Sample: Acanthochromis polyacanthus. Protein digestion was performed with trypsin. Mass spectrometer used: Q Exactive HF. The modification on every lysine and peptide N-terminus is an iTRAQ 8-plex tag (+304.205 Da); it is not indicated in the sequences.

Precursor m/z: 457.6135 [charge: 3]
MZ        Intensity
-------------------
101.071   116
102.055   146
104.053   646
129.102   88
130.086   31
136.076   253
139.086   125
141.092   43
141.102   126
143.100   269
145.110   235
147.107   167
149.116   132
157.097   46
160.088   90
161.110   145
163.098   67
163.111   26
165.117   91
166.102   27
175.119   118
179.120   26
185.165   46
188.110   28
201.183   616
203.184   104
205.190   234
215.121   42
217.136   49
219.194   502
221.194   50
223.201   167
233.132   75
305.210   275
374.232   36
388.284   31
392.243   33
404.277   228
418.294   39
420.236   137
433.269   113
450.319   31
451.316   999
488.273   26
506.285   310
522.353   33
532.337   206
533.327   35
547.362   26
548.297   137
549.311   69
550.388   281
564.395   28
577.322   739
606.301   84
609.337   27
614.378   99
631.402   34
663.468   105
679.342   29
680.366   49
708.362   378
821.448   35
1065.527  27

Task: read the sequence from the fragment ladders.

A precursor at m/z 457.6135 with charge 3+ means a neutral mass of 1369.819 Da.

In the y series, reading runs from the C-terminus and begins at water plus a proton (19.018):
y1 451.316: +432.298 = K(+304.21)
y2 550.388: +99.072 = V
y3 663.468: +113.080 = L/I
Subtract the last y ion from the whole peptide (MH+): 707.36 = a gap (residues unknown)

The b series goes from the N-terminus, and its starting value is a proton (1.007):
b1 392.243: +391.236 = S with the terminal +304.21
b2 506.285: +114.042 = N
b3 577.322: +71.037 = A
b4 708.362: +131.040 = M
b5 821.448: +113.086 = L/I
How far from the last b ion to MH+ minus water? 531.37 = a gap, perhaps K(+304.21) + V

Match: SNAMLVK, calculated mass 1369.821 Da. The ladders do not distinguish L from I.

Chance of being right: 0.99
Peak annotations: 104.053 [M immonium]; 305.210 [cleaved tag]; 392.243 [b_1]; 451.316 [y_1]; 488.273 [b_2-H2O]; 506.285 [b_2]; 550.388 [y_2]; 577.322 [b_3]; 663.468 [y_3]; 680.366 [a_4]; 708.362 [b_4]; 821.448 [b_5]